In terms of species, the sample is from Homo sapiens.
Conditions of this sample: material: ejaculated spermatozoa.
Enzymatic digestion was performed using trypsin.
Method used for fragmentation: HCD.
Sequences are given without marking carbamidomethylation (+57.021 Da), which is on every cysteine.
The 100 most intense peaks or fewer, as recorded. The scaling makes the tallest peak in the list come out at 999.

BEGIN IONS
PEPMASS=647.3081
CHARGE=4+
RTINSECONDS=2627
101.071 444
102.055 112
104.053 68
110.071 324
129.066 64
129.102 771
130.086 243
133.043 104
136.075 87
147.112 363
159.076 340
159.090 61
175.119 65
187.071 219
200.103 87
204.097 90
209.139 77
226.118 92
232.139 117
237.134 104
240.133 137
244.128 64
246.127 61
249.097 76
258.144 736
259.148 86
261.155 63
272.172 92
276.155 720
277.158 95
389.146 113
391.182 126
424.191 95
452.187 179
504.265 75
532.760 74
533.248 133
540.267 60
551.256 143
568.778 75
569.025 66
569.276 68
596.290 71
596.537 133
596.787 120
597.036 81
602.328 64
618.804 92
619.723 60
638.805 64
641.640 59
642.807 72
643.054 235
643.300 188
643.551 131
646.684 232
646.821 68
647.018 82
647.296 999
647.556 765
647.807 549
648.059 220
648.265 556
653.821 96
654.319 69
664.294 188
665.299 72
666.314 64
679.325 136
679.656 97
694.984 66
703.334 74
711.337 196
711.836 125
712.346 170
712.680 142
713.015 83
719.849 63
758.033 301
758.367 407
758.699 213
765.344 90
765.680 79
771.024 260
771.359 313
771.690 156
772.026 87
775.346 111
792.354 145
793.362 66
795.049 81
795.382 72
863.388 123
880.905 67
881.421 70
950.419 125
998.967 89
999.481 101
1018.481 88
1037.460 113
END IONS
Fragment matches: 147.112: y1; 276.155: y2; 391.182: y3; 504.265: y4; 664.294: y5; 792.354: y6; 863.388: y7; 950.419: y8; 1037.460: y9; 1018.481: y17^2+; 679.325: y17^3+; 758.033: y19^3+; 568.778: y19^4+; 187.071: b2; 452.187: b4; 551.256: b5; 532.760: b9^2+; 653.821: b11^2+; 711.337: b12^2+; 641.640: b17^3+; 694.984: b18^3+; 771.024: b20^3+; 129.102: y1-18; 130.086: y1-17; 258.144: y2-18; 533.248: b5-18; 159.076: a2; 424.191: a4; 642.807: precursor-18^4+; 643.054: precursor-17^4+; 200.103: internal-AQ; 209.139: internal-HV-28; 237.134: internal-HV; 244.128: internal-DK; 389.146: internal-CID; 101.071: immonium Q; 102.055: immonium E; 110.071: immonium H; 133.043: immonium C(cam); 259.148: y2-18 13C; 277.158: y2 13C; 569.025: y19^4+ 13C; 569.276: y19^4+ 13C2; 643.300: precursor-17^4+ 13C; 643.551: precursor-17^4+ 13C2; 654.319: b11^2+ 13C; 665.299: y5 13C; 679.656: y17^3+ 13C; 711.836: b12^2+ 13C; 758.367: y19^3+ 13C; 758.699: y19^3+ 13C2; 771.359: b20^3+ 13C; 771.690: b20^3+ 13C2; 772.026: b20^3+ 13C3; 793.362: y6 13C
Rank 1: DAQHVLERDLEDKSSAQCIDEK
Confidence: 0.99
Also possible: nothing close
Modified residues: only the fixed ones | Calculated mass: 2585.2028 Da | Precursor mass error: +0.2 ppm | Explained intensity: 60% | Source protein: Tektin-5 (TEKT5, Q96M29) | Location: 244-265 | Taxon: Homo sapiens